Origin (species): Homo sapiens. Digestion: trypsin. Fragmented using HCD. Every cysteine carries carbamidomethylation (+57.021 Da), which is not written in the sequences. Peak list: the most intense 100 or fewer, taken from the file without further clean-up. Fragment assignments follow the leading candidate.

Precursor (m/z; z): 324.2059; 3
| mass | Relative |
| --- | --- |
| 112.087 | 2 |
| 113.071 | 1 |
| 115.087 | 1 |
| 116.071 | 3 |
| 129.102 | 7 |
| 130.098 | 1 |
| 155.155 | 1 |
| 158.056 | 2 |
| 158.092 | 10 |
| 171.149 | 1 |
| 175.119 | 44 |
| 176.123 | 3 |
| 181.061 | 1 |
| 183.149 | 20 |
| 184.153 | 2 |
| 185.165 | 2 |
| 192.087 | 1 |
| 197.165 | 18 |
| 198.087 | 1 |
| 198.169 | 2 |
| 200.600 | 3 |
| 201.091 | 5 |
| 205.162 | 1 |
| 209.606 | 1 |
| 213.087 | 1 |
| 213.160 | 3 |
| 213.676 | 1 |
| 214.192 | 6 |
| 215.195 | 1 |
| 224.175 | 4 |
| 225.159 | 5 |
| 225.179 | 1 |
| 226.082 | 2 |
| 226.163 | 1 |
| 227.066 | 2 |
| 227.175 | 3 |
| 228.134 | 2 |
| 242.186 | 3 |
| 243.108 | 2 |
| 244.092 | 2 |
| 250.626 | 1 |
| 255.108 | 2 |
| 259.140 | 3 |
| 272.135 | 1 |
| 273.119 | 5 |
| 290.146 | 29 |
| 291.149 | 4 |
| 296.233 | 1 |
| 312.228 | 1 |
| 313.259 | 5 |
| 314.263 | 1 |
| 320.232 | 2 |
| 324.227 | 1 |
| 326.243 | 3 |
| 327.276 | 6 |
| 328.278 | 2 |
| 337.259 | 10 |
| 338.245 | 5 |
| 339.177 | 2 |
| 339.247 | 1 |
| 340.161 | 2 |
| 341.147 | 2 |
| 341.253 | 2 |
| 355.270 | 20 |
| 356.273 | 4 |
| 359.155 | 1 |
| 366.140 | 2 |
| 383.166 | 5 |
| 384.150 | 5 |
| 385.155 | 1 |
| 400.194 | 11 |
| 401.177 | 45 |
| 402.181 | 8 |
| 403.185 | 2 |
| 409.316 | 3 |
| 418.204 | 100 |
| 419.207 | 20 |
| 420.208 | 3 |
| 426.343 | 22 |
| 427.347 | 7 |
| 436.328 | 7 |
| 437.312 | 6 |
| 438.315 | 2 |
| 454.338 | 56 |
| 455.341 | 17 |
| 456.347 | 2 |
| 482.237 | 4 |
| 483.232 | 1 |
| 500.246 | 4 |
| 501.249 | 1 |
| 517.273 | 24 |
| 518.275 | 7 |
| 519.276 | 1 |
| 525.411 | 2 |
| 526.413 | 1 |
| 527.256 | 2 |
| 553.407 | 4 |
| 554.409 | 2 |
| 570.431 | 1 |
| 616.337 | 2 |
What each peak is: y1 = 175.119; y2 = 290.146; y3 = 418.204; y3++ = 209.606; y4 = 517.273; y4++ = 259.140; y5 = 616.337; b2 = 242.186; b3 = 355.270; b4 = 454.338; b5 = 553.407; y1-NH3 = 158.092; y2-H2O = 272.135; y2-NH3 = 273.119; y3-H2O = 400.194; y3-NH3 = 401.177; y3-H2O++ = 200.600; y3-NH3++ = 201.091; y4-NH3 = 500.246; y4-NH3++ = 250.626; b2-H2O = 224.175; b2-NH3 = 225.159; b3-H2O = 337.259; b3-NH3 = 338.245; b4-H2O = 436.328; b4-NH3 = 437.312; a2 = 214.192; a3 = 327.276; a4 = 426.343; a5 = 525.411; int LV-CO = 185.165; int LV = 213.160; int IL = 227.175; int VQ = 228.134; int QD = 244.092; int LVV = 312.228; int ILV = 326.243; imm(R-NH3) = 112.087; y1 M+1 = 176.123; a2 M+1 = 215.195; b2-H2O M+1 = 225.179; b2-NH3 M+1 = 226.163; y2 M+1 = 291.149; a3 M+1 = 328.278; b3-NH3 M+1 = 339.247; b3 M+1 = 356.273; y3-NH3 M+1 = 402.181; y3-NH3 M+2 = 403.185; y3 M+1 = 419.207; y3 M+2 = 420.208; a4 M+1 = 427.347; b4-NH3 M+1 = 438.315; b4 M+1 = 455.341; b4 M+2 = 456.347; y4-NH3 M+1 = 501.249; y4 M+1 = 518.275; y4 M+2 = 519.276; a5 M+1 = 526.413; b5 M+1 = 554.409
Match: KILVVQDR
Estimated confidence: secure, 99%
Mods: none | Precursor error: -1.3 ppm | Bond coverage: 6 of 7